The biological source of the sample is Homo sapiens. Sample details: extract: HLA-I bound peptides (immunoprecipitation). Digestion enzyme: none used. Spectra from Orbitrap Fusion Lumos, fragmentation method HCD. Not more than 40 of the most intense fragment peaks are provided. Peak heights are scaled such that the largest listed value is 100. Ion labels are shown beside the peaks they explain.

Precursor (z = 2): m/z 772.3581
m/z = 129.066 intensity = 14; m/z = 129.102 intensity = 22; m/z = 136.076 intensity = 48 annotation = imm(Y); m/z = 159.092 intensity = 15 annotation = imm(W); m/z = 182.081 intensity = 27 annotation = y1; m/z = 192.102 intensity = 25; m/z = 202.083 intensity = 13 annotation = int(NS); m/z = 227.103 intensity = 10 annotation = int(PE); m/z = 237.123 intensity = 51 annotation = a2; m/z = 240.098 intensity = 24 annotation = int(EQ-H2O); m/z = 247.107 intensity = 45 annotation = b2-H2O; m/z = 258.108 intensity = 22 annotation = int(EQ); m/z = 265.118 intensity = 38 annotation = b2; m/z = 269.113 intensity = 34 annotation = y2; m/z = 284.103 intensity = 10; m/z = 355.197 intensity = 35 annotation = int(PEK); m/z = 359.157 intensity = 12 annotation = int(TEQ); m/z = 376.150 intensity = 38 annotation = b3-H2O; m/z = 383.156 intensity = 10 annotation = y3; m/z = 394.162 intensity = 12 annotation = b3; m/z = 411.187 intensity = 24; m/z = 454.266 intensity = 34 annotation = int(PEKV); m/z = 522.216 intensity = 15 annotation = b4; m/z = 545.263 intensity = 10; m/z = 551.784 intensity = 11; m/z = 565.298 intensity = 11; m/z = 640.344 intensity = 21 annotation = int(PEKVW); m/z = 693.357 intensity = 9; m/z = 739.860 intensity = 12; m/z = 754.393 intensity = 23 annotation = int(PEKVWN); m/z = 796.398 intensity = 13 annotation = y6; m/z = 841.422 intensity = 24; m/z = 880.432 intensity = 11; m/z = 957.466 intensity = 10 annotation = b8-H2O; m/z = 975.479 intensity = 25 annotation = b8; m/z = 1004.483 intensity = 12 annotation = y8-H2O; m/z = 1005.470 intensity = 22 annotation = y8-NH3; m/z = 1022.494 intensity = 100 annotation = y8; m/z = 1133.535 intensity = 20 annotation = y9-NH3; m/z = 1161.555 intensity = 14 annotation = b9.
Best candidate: YTEQPEKVWNSY
Certainty: confident, 99%
PTMs: none | Precursor error: +1.7 ppm | Bonds covered: 8 of 11 | Source protein: Coiled-coil domain-containing protein 121 (CCDC121, Q6ZUS5) | Residues: 50-61 | Taxon: Homo sapiens | Order not fixed by the main ion series: Y1-T2, P5-E6, K7-V8